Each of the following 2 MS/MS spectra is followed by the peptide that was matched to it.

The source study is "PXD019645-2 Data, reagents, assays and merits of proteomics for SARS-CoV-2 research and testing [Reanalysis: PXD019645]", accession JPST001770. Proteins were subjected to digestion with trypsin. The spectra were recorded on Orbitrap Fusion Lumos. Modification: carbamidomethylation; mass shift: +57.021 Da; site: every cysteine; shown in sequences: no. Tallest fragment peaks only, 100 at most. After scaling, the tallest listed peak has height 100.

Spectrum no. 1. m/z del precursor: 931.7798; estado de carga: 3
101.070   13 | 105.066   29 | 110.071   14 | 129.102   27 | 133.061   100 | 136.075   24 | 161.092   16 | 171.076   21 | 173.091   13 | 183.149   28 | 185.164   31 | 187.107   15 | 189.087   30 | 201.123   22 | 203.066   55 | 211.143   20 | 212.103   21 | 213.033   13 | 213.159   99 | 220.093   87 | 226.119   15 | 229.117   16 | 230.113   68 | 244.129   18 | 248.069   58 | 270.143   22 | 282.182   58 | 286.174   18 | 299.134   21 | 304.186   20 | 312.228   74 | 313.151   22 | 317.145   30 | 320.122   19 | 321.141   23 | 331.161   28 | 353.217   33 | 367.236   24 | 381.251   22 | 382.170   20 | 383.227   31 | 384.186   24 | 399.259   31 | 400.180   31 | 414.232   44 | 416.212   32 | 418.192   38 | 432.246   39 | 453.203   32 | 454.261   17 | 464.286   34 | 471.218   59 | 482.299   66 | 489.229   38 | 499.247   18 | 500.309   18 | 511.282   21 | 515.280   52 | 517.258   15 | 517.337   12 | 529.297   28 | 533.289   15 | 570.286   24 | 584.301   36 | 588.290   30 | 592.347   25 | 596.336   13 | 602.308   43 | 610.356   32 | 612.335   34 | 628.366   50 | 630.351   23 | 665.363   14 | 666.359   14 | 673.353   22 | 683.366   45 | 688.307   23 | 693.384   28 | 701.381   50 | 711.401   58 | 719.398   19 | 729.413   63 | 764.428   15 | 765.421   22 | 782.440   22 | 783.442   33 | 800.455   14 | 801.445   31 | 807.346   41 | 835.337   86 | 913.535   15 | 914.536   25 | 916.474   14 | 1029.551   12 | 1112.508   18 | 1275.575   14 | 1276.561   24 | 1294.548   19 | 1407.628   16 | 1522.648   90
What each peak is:
m/z 133.061: y1+ +N
m/z 220.093: y2+ +S
m/z 321.141: y3+ +T
m/z 673.353: y7+
m/z 801.445: y8+ +K
m/z 916.474: y9+ +D
m/z 1029.551: y10+ +L
m/z 515.280: y10++
m/z 248.069: b2+ +SC
m/z 835.337: b7+
m/z 1294.548: b12+
m/z 1407.628: b13+ +I
m/z 1522.648: b14+ +D
m/z 203.066: y2-NH3+
m/z 783.442: y8-H2O+
m/z 807.346: a7+
m/z 226.119: internal-AAT-H2O
m/z 244.129: internal-AAT
m/z 282.182: internal-PIA
m/z 331.161: internal-AATS
m/z 353.217: internal-PIAA
m/z 110.071: imm(H)
m/z 136.075: imm(Y)
Likeliest peptide: SCYSSLHPTSSSIDLELDKPIAATSN
Posterior probability: 90%
Cleavages seen: 12 of 25
Neutral mass: 2792.318 Da

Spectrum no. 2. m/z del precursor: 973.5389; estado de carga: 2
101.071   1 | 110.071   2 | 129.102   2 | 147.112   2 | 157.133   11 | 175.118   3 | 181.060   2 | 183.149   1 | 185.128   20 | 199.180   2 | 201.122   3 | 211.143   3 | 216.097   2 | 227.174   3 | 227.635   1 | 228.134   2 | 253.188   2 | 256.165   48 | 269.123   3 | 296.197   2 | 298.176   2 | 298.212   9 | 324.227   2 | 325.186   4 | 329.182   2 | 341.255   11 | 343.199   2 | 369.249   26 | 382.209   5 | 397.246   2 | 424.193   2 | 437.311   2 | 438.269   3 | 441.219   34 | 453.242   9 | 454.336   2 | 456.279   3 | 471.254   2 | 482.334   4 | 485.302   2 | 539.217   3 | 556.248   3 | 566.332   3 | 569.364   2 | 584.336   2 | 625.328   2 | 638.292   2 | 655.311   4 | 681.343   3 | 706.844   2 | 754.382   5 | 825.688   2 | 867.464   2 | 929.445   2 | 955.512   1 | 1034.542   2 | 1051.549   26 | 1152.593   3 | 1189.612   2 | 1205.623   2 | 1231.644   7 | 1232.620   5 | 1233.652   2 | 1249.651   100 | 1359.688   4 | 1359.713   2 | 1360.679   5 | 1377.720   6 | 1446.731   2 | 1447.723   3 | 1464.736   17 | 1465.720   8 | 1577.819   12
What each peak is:
m/z 175.118: y1+ +R
m/z 441.219: y3+ +HE
m/z 556.248: y4+ +D
m/z 655.311: y5+ +V
m/z 754.382: y6+ +V
m/z 867.464: y7+ +L
m/z 1051.549: y9+ +PS
m/z 1152.593: y10+ +T
m/z 1249.651: y11+ +P
m/z 625.328: y11++
m/z 1377.720: y12+ +Q
m/z 1464.736: y13+ +S
m/z 1577.819: y14+ +L
m/z 185.128: b2+ +AL
m/z 256.165: b3+ +A
m/z 369.249: b4+ +I
m/z 482.334: b5+ +L
m/z 569.364: b6+ +S
m/z 424.193: y3-NH3+
m/z 539.217: y4-NH3+
m/z 638.292: y5-NH3+
m/z 1231.644: y11-H2O+
m/z 1232.620: y11-NH3+
m/z 1360.679: y12-NH3+
m/z 1446.731: y13-H2O+
m/z 1447.723: y13-NH3+
m/z 157.133: a2+
m/z 341.255: a4+
m/z 454.336: a5+
m/z 199.180: internal-IL-CO
m/z 201.122: internal-LS
m/z 216.097: internal-SQ
m/z 227.174: internal-IL
m/z 298.176: internal-PSL
m/z 298.212: internal-LAI
m/z 329.182: internal-LSQ
m/z 397.246: internal-PSLV
m/z 101.071: imm(Q)
m/z 110.071: imm(H)
Likeliest peptide: ALAILSQPTPSLVVDHER
Posterior probability: 99%
Cleavages seen: 14 of 17
Neutral mass: 1945.063 Da